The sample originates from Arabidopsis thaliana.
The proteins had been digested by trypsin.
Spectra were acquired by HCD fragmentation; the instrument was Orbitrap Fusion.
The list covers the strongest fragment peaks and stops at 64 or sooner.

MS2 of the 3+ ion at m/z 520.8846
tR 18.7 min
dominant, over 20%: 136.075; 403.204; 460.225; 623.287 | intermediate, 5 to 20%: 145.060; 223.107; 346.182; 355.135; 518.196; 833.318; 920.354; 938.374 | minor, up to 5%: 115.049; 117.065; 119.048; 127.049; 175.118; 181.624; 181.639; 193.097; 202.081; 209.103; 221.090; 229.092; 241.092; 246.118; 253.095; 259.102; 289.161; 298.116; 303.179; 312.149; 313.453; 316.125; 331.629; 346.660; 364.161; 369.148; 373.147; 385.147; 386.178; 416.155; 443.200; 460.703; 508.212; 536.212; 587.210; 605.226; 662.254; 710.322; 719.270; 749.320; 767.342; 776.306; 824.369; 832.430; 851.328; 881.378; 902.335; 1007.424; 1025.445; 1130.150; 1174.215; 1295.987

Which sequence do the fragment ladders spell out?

Taking the precursor at m/z 520.8846 with its charge of 3+, we get a neutral mass of 1559.632 Da.

The y-ion series, read from the C-terminus, with a start of 19.018 (water plus a proton):
y1 175.118: +156.100 = R
y? 289.161: +114.043 = possibly N, or G + G
y? 346.182: +57.021 = G
y? 403.204: +57.022 = G
y? 460.225: +57.021 = G
y? 623.287: +163.062 = Y
y? 710.322: +87.035 = S
y? 767.342: +57.020 = G
y? 824.369: +57.027 = G
y? 881.378: +57.009 = G
y? 1025.445: +144.067 = a gap (could be G + S, in either order)
Last y ion to MH+: 535.19 = a gap that this step does not resolve

Start at 1.007 (a proton) and follow the b series from the N-terminus:
b2 145.060: +144.053 = a gap (could be G + S, in either order)
b3 202.081: +57.021 = G
b4 259.102: +57.021 = G
b5 316.125: +57.023 = G
b6 373.147: +57.022 = G
b7 536.212: +163.065 = Y
b? 851.328: +315.116 = a gap (could be E + W, in either order)
b? 938.374: +87.046 = S

Combined: <gap 144.053>GGGGY<gap 144.067>GGGSYGGG<gap 114.043>R. These steps give only the mass of each gap.

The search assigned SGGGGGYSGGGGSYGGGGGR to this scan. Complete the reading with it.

SG weighs 144.053, for the gap of 144.053.
SG weighs 144.053, for the gap of 144.067.
GG weighs 114.043, for the gap of 114.043.
Peptide mass: 1559.635 Da (calculated).

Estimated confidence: secure, 99%
Fragment assignments: 175.118 [y(1)], 289.161 [y(3)], 346.182 [y(4)], 403.204 [y(5)], 460.225 [y(6)], 623.287 [y(7)], 312.149 [y(7)^2], 710.322 [y(8)], 767.342 [y(9)], 824.369 [y(10)], 881.378 [y(11)], 1025.445 [y(13)], 145.060 [b(2)], 202.081 [b(3)], 259.102 [b(4)], 316.125 [b(5)], 373.147 [b(6)], 536.212 [b(7)], 851.328 [b(12)], 938.374 [b(13)], 386.178 [y(5)-17], 443.200 [y(6)-17], 346.660 [y(8)-18^2], 749.320 [y(9)-18], 460.703 [y(12)-18^2], 1007.424 [y(13)-18], 127.049 [b(2)-18], 241.092 [b(4)-18], 298.116 [b(5)-18], 355.135 [b(6)-18], 518.196 [b(7)-18], 605.226 [b(8)-18], 662.254 [b(9)-18], 719.270 [b(10)-18], 776.306 [b(11)-18], 833.318 [b(12)-18], 920.354 [b(13)-18], 117.065 [a(2)], 508.212 [a(7)], 115.049 [int(GG)], 193.097 [int(GY-28)], 221.090 [int(GY)], 229.092 [int(GGGG)], 136.075 [imm(Y)]